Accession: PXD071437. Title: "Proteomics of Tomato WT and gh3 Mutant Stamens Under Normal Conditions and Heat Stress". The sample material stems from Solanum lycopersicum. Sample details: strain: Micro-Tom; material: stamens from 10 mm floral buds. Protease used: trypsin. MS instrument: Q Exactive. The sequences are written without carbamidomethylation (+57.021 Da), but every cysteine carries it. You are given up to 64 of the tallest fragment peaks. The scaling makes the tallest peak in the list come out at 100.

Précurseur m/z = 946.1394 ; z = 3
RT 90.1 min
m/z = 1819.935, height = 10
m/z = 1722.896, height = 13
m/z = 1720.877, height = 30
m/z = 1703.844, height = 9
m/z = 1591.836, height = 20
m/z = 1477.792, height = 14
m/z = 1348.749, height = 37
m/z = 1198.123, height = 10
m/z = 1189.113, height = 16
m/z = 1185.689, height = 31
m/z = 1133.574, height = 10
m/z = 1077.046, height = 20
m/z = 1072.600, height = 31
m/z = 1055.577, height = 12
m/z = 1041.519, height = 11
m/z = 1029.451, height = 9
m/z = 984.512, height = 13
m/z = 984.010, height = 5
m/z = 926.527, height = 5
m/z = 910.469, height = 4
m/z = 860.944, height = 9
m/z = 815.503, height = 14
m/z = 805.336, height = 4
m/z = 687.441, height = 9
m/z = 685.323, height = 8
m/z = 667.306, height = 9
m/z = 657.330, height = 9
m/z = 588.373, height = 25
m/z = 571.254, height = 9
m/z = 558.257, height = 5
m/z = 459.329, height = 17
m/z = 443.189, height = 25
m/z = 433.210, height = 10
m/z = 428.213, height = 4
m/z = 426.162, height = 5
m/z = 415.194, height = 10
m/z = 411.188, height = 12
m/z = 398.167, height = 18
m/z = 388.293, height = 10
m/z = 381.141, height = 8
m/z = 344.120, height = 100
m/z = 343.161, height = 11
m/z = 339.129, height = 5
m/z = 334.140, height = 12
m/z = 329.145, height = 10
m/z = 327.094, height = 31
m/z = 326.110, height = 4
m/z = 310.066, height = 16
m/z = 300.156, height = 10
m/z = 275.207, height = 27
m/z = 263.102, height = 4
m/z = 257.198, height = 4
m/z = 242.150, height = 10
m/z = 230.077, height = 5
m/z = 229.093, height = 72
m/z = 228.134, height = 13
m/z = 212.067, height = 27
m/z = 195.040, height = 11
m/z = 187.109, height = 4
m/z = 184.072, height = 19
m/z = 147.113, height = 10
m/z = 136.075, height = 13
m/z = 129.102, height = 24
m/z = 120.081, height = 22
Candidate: NNDVQLADFVENEYLQEQVEAIKK
Chance of being right: 0.99
Modified residues: none
Monoisotopic mass: 2835.3927 Da
Precursor error: +1.3 ppm
Explained intensity: 81%
Bonds covered: 21 of 23
Protein match: Ferritin (LOC101260346, A0A3Q7GLI0)
Location: 203-226
Taxon: Solanum lycopersicum
Residues whose order the peaks leave open: Q16-E17
Peaks accounted for: [(147.113, "y1"), (275.207, "y2"), (388.293, "y3"), (459.329, "y4"), (588.373, "y5"), (687.441, "y6"), (815.503, "y7"), (1072.600, "y9"), (1185.689, "y10"), (1348.749, "y11"), (1477.792, "y12"), (1591.836, "y13"), (1720.877, "y14"), (860.944, "y14^2"), (1819.935, "y15"), (910.469, "y15^2"), (984.010, "y16^2"), (1041.519, "y17^2"), (1077.046, "y18^2"), (1133.574, "y19^2"), (229.093, "b2"), (344.120, "b3"), (443.189, "b4"), (129.102, "y1-18"), (257.198, "y2-18"), (926.527, "y8-18"), (1055.577, "y9-17"), (1703.844, "y14-17"), (212.067, "b2-17"), (326.110, "b3-18"), (327.094, "b3-17"), (426.162, "b4-17"), (667.306, "b6-17"), (415.194, "a4"), (228.134, "int. VQ"), (230.077, "int. ND"), (242.150, "int. QL"), (263.102, "int. DF"), (300.156, "int. LAD"), (329.145, "int. NDV"), (334.140, "int. ADF"), (343.161, "int. DVQ"), (428.213, "int. QLAD"), (433.210, "int. ADFV"), (120.081, "imm(F)"), (136.075, "imm(Y)")]